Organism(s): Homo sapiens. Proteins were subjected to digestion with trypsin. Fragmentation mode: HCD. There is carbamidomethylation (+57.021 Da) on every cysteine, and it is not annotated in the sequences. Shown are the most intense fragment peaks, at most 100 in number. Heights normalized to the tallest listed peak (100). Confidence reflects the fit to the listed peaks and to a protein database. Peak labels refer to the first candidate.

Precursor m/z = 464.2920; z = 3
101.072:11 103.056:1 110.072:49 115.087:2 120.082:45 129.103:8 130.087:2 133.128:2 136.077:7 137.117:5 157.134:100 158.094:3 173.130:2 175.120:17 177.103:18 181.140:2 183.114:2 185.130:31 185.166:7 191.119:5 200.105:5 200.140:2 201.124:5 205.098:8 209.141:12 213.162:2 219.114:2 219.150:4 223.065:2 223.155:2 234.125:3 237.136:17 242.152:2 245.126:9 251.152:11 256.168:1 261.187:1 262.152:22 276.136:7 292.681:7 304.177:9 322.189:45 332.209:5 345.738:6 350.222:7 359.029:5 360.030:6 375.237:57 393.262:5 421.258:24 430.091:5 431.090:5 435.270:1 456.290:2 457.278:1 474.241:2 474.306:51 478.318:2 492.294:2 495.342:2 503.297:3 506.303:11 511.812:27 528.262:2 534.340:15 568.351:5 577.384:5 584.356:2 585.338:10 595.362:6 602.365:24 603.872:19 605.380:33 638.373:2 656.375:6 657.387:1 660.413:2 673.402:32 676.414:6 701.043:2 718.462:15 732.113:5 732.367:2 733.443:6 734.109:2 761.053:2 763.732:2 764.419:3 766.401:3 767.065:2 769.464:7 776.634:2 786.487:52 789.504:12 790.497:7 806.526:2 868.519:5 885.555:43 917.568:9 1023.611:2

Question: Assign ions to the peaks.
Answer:
- 175.120: y1 +R
- 262.152: y2 +S
- 375.237: y3 +I
- 474.306: y4 +V
- 602.365: y5 +Q
- 673.402: y6 +A
- 786.487: y7 +L
- 885.555: y8 +V
- 511.812: y9++ +H
- 568.351: y10++ +L
- 603.872: y11++ +A
- 660.413: y12++ +L
- 185.130: b2 +AL
- 256.168: b3 +A
- 605.380: b6 +LHV
- 718.462: b7 +L
- 789.504: b8 +A
- 917.568: b9 +Q
- 158.094: y1-NH3
- 245.126: y2-NH3
- 456.290: y4-H2O
- 457.278: y4-NH3
- 584.356: y5-H2O
- 585.338: y5-NH3
- 292.681: y5-H2O++
- 656.375: y6-NH3
- 769.464: y7-NH3
- 503.297: y9-NH3++
- 595.362: y11-NH3++
- 157.134: a2
- 577.384: a6
- 173.130: int IS-CO
- 183.114: int IS-H2O
- 185.166: int VL-CO
- 200.105: int AQ
- 201.124: int IS
- 209.141: int HV-CO
- 213.162: int VL
- 223.155: int LH-CO
- 237.136: int HV
- 251.152: int LH
- 322.189: int ALH
- 350.222: int LHV
- 421.258: int ALHV
- 101.072: Q immonium
- 110.072: H immonium

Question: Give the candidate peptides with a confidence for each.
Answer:
  ALALHVLAQVISR	0.99

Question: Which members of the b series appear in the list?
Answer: b2, b3, b6, b7, b8 and b9.